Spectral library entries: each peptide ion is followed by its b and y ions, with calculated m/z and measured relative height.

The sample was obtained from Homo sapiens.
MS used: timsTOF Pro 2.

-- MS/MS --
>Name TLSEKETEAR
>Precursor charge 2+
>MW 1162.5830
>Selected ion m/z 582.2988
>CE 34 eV
|mass/charge|Abundance|Ion|
|-----|-----|-----|
|476.246|72|y4|
|605.289|91|y5|
|688.351|100|b6|
|733.384|56|y6|
|862.427|83|y7|

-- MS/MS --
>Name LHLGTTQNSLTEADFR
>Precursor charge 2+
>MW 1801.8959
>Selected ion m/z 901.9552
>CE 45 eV
|mass/charge|Abundance|Ion|
|-----|-----|-----|
|251.150|75|b2|
|322.187|58|y2|
|364.234|51|b3|
|421.256|71|b4|
|508.251|35|y4|
|522.303|100|b5|
|623.351|36|b6|
|637.294|48|y5|
|738.342|50|y6|
|751.410|39|b7|
|865.453|23|b8|
|938.458|50|y8|
|1052.501|27|y9|
|1180.559|43|y10|
|1281.607|26|y11|
|1382.655|28|y12|
|1439.676|9|y13|
|1481.723|44|b14|
|1552.760|42|y14|

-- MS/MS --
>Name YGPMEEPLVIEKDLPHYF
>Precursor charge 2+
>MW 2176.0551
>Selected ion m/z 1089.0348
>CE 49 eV
|mass/charge|Abundance|Ion|
|-----|-----|-----|
|563.261|100|y4|
|578.228|80|b5|
|676.345|85|y5|
|707.271|67|b6|
|917.407|15|b8|
|919.467|48|y7|
|1016.476|66|b9|
|1161.594|81|y9|
|1258.602|88|b11|
|1470.799|44|y12|

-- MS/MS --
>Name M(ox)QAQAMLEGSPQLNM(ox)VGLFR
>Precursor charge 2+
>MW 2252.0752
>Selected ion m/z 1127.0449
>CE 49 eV
|mass/charge|Abundance|Ion|
|-----|-----|-----|
|475.197|57|b4|
|546.234|100|b5|
|591.361|81|y5|
|677.275|89|b6|
|790.359|58|b7|
|919.401|66|b8|
|965.524|80|y8|
|976.423|34|b9|
|1190.635|13|y10|
|1334.688|52|y12|

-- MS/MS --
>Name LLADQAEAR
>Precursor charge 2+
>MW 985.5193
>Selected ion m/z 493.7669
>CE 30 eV
|mass/charge|Abundance|Ion|
|-----|-----|-----|
|227.175|5|b2|
|246.156|7|y2|
|298.213|5|b3|
|375.199|5|y3|
|413.239|8|b4|
|446.236|11|y4|
|541.298|6|b5|
|574.294|15|y5|
|612.335|1|b6|
|689.321|29|y6|
|741.378|8|b7|
|760.358|100|y7|
|873.442|20|y8|

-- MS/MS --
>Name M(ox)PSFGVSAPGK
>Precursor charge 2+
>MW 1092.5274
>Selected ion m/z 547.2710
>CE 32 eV
|mass/charge|Abundance|Ion|
|-----|-----|-----|
|204.134|47|y2|
|301.187|100|y3|
|372.224|13|y4|
|459.256|45|y5|
|536.217|42|b5|
|558.325|19|y6|
|615.346|37|y7|
|635.286|12|b6|
|722.318|34|b7|
|762.414|38|y8|
|793.355|26|b8|
|849.446|16|y9|
|946.499|33|y10|
|947.429|23|b10|

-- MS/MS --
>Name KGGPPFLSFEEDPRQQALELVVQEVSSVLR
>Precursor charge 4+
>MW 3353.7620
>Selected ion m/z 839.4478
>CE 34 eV
|mass/charge|Abundance|Ion|
|-----|-----|-----|
|561.336|100|y5|
|660.404|40|y6|
|789.446|41|y7|
|917.505|46|y8|
|999.508|83|b18++|
|1064.029|11|b19++|

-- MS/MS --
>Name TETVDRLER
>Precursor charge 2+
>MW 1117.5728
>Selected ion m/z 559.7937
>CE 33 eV
|mass/charge|Abundance|Ion|
|-----|-----|-----|
|231.098|73|b2|
|332.145|77|b3|
|417.246|100|y3|
|546.241|95|b5|
|688.374|74|y5|
|702.342|75|b6|
|787.442|56|y6|
|815.426|56|b7|
|944.468|73|b8|